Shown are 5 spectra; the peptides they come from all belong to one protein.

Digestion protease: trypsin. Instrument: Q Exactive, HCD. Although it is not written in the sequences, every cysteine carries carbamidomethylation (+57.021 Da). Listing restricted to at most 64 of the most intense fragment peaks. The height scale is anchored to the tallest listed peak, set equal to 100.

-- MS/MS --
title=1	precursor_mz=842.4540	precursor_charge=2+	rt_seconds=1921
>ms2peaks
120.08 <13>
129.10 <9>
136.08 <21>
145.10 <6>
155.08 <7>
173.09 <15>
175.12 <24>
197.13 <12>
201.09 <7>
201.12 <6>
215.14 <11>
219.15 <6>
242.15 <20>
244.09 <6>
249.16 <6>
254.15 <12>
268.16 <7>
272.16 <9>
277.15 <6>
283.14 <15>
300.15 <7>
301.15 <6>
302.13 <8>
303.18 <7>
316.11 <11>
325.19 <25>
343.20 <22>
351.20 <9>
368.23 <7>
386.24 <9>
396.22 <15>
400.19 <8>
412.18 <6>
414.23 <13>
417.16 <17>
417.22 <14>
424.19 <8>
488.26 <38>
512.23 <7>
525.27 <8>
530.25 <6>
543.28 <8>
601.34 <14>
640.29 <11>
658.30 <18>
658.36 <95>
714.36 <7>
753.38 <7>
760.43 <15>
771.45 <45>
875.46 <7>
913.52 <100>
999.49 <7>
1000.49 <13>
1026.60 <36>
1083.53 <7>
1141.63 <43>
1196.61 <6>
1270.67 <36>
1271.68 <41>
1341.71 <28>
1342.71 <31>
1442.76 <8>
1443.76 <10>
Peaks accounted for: {"175.12": "y1", "303.18": "y2", "417.22": "y3", "488.26": "y4", "601.34": "y5", "658.36": "y6", "771.45": "y7", "913.52": "y9", "1026.60": "y10", "1141.63": "y11", "1270.67": "y12", "1341.71": "y13", "1442.76": "y14", "242.15": "b3", "343.20": "b4", "414.23": "b5", "543.28": "b6", "658.30": "b7", "400.19": "y3-NH3", "325.19": "b4-H2O", "396.22": "b5-H2O", "525.27": "b6-H2O", "640.29": "b7-H2O", "753.38": "b8-H2O", "386.24": "a5", "145.10": "int TA-CO", "155.08": "int TA-H2O", "173.09": "int TA", "197.13": "int LT-H2O", "201.09": "int AE", "215.14": "int LT", "254.15": "int GLT-H2O", "272.16": "int GLT", "300.15": "int DIA", "302.13": "int TAE", "316.11": "int AED", "417.16": "int TAED", "1271.68": "y12 isotope", "1342.71": "y13 isotope", "1443.76": "y14 isotope"}
Sequence: AGLTAEDIAALGIANQR
Estimated probability: 0.99

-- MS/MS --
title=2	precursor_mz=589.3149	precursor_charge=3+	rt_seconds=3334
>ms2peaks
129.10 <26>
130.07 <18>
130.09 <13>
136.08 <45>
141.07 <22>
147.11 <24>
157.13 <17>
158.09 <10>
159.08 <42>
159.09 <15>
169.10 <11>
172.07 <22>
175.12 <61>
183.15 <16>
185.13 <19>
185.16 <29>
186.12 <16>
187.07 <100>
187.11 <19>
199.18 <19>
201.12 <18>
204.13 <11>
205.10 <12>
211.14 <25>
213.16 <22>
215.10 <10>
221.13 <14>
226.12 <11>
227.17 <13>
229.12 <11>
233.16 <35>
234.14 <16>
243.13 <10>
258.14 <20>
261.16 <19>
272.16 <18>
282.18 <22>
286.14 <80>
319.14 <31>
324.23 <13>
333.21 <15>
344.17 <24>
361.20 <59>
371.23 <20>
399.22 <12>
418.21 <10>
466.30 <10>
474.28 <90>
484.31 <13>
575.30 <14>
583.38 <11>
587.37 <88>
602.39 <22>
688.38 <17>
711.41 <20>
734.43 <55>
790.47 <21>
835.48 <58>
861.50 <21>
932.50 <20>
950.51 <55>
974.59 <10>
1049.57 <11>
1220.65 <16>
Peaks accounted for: {"175.12": "y1", "361.20": "y2", "474.28": "y3", "587.37": "y4", "734.43": "y5", "835.48": "y6", "950.51": "y7", "1049.57": "y8", "1220.65": "y10", "187.07": "b2", "286.14": "b3", "399.22": "b4", "158.09": "y1-NH3", "344.17": "y2-NH3", "932.50": "y7-H2O", "159.08": "a2", "258.14": "a3", "172.07": "int GN", "185.16": "int VL-CO", "199.18": "int LI-CO", "201.12": "int EV-CO", "205.10": "int FG", "213.16": "int VL", "215.10": "int VD", "227.17": "int LI", "229.12": "int EV", "233.16": "int LF-CO", "261.16": "int LF", "319.14": "int FGN", "418.21": "int FGNV", "159.09": "imm W"}
Sequence: GEVLFGNVDTFLIWR
Estimated probability: 0.99
Likely co-fragmented peptide: VSLAIVPLLASTGLVVSK, charge 3, m/z 589.71; its peaks: y1 147.11, b2 187.11, y2 234.14, y3 333.21, b4 371.23, b5 484.31, b6 583.38, y6 602.39, y8 790.47, y9 861.50, y10 974.59

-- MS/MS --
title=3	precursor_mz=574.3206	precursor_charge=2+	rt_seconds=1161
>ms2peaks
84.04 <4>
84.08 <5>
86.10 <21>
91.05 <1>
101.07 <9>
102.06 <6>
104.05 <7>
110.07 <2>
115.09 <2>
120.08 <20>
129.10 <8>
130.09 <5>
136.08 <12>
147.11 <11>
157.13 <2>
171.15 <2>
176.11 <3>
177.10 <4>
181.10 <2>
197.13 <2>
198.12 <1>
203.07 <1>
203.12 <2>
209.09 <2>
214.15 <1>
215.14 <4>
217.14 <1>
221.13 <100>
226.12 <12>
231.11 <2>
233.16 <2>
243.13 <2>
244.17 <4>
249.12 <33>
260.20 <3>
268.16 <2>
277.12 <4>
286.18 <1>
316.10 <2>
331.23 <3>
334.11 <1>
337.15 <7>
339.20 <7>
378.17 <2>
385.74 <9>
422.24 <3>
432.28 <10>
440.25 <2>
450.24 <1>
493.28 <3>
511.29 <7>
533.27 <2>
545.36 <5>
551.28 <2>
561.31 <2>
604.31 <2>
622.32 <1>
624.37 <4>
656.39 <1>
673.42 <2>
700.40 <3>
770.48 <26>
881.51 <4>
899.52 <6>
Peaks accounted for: {"147.11": "y1", "260.20": "y2", "331.23": "y3", "432.28": "y4", "545.36": "y5", "673.42": "y6", "770.48": "y7", "385.74": "y7 2+", "899.52": "y8", "249.12": "b2", "378.17": "b3", "129.10": "y1-H2O", "130.09": "y1-NH3", "656.39": "y6-NH3", "881.51": "y8-H2O", "231.11": "b2-H2O", "221.13": "a2", "197.13": "int IT-H2O", "198.12": "int PQ-CO", "215.14": "int IT", "226.12": "int PQ", "268.16": "int ITA-H2O", "277.12": "int FE", "286.18": "int ITA", "339.20": "int PQI", "440.25": "int PQIT", "511.29": "int PQITA", "624.37": "int PQITAI", "84.04": "imm E-H2O", "84.08": "imm K-NH3", "86.10": "imm L/I", "101.07": "imm Q", "102.06": "imm E", "120.08": "imm F"}
Sequence: TFEPQITAIK
Estimated probability: 0.99

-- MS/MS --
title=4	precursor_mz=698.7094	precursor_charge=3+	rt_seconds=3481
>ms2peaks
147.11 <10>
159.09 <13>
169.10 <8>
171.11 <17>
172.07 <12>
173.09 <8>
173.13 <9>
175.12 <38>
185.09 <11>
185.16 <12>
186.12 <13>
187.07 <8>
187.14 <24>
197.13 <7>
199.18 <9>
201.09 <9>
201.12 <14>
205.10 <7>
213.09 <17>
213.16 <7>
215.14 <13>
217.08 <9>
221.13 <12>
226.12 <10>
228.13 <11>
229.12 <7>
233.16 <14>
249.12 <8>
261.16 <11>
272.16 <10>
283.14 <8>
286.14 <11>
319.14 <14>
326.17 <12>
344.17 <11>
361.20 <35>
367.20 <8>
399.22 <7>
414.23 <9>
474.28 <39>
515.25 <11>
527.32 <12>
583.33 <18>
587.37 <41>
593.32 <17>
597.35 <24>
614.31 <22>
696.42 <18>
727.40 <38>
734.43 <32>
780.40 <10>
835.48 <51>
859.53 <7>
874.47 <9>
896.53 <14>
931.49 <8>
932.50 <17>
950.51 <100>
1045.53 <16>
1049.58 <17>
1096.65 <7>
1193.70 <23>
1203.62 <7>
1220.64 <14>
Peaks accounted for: {"175.12": "y1", "361.20": "y2", "474.28": "y3", "587.37": "y4", "734.43": "y5", "835.48": "y6", "950.51": "y7", "1049.58": "y8", "1220.64": "y10", "201.09": "b2", "515.25": "b5", "614.31": "b6", "727.40": "b7", "874.47": "b8", "931.49": "b9", "1045.53": "b10", "344.17": "y2-NH3", "932.50": "y7-H2O", "1203.62": "y10-NH3", "185.09": "b4-NH3 2+", "249.12": "b5-H2O 2+", "173.09": "a2", "172.07": "int GN", "185.16": "int VL-CO", "186.12": "int KG", "187.07": "int GE", "201.12": "int EV-CO", "205.10": "int FG", "213.16": "int VL", "217.08": "int DT", "229.12": "int EV", "233.16": "int LF-CO", "261.16": "int LF", "286.14": "int GEV", "319.14": "int FGN", "399.22": "int GEVL", "414.23": "int KGEV", "159.09": "imm W"}
Sequence: AEKGEVLFGNVDTFLIWR
Estimated probability: 0.99

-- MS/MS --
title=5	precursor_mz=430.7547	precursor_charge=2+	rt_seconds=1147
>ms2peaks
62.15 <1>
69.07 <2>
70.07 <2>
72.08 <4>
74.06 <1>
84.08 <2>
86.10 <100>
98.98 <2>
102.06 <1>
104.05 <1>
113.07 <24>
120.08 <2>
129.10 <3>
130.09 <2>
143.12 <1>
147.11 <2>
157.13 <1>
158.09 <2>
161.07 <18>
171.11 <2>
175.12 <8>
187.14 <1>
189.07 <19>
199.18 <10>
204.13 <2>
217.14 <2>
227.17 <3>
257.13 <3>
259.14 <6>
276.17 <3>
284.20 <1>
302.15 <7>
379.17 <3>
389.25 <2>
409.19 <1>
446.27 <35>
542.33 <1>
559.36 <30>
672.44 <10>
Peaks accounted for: {"175.12": "y1", "276.17": "y2", "389.25": "y3", "446.27": "y4", "559.36": "y5", "672.44": "y6", "189.07": "b2", "302.15": "b3", "158.09": "y1-NH3", "259.14": "y2-NH3", "542.33": "y5-NH3", "161.07": "a2", "143.12": "int IG-CO", "171.11": "int IG", "199.18": "int II-CO", "227.17": "int II", "284.20": "int IIG", "74.06": "imm T", "86.10": "imm L/I", "104.05": "imm M"}
Sequence: GMIIGITR
Estimated probability: 0.99

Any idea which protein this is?
Glycerol kinase (glpK, B5Y790, Coprothermobacter proteolyticus).

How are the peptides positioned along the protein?
AGLTAEDIAALGIANQR (68-84), AEKGEVLFGNVDTFLIWR (156-173), GEVLFGNVDTFLIWR (159-173), GMIIGITR (362-369), TFEPQITAIK (469-478).

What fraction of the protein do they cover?
Coverage: 53 of 498 residues, 11%.